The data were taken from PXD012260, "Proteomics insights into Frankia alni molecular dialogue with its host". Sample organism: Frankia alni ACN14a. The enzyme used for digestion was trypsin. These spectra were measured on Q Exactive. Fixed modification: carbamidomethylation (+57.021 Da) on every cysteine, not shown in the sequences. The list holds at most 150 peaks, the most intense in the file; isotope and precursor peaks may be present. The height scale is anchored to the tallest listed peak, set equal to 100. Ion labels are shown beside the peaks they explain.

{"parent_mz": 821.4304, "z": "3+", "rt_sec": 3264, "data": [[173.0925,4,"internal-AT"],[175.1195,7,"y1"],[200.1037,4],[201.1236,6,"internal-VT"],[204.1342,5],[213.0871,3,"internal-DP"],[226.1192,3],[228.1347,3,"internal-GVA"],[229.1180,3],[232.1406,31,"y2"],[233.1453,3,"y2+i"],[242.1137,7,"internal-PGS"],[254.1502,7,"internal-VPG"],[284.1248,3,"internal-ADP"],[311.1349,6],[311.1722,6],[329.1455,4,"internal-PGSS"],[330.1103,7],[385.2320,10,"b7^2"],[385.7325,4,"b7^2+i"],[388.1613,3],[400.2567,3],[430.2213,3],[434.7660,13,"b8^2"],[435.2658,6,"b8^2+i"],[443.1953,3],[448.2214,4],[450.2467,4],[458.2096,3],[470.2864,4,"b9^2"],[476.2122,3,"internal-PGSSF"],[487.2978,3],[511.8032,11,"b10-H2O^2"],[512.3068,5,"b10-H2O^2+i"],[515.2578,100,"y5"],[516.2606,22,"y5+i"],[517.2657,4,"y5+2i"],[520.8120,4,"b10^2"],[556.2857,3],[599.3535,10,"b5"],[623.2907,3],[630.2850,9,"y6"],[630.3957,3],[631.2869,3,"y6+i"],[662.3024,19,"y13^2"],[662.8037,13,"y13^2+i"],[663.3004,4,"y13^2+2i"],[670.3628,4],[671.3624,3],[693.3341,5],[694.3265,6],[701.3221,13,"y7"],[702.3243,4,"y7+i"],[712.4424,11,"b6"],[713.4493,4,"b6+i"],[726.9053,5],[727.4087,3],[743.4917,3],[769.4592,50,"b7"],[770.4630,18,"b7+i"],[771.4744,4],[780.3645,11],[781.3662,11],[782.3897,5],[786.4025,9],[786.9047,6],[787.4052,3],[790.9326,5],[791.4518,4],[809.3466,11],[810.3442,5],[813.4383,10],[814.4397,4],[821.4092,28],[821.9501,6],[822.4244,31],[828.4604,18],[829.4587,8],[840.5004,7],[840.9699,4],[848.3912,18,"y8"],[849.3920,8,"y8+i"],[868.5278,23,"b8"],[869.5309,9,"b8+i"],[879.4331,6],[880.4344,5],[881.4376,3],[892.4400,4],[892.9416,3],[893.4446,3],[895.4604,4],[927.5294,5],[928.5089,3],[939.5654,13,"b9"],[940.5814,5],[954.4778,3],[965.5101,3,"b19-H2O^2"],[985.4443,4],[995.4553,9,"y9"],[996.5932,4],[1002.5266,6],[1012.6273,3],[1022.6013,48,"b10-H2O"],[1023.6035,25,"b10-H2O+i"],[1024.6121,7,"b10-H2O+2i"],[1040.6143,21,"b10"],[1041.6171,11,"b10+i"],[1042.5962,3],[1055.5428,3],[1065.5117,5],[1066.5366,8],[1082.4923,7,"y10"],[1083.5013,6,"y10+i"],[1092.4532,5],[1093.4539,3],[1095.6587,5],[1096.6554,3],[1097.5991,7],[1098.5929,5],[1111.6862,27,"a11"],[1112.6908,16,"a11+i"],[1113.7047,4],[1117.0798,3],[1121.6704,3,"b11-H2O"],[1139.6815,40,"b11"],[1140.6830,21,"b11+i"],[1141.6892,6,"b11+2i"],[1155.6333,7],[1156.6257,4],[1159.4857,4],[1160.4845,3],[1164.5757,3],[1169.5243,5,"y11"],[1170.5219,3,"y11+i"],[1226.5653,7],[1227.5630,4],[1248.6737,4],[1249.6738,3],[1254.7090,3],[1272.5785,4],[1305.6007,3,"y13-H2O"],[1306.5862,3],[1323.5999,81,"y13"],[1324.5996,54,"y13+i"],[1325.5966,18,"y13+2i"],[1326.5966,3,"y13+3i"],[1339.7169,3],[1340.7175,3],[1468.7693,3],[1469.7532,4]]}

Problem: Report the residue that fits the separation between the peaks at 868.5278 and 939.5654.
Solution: The match is alanine (A): gap 71.0376, residue mass 71.0371.

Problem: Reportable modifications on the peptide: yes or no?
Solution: None to report.

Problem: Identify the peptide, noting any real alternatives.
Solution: RLVTEIGVATVPGSSFFADPADGR (prob. 99%)

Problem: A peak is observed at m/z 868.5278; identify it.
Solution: The ion b8 gives the peak at m/z 868.5278; it corresponds to the first 8 residues (RLVTEIGV), charge 1+.

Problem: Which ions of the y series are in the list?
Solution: y1, y2, y5, y6, y7, y8, y9, y10, y11 and y13.

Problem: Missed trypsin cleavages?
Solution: 1, after R1.

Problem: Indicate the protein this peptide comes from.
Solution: Transaminase (FRAAL6066, Q0RCY4), residues 348 to 371.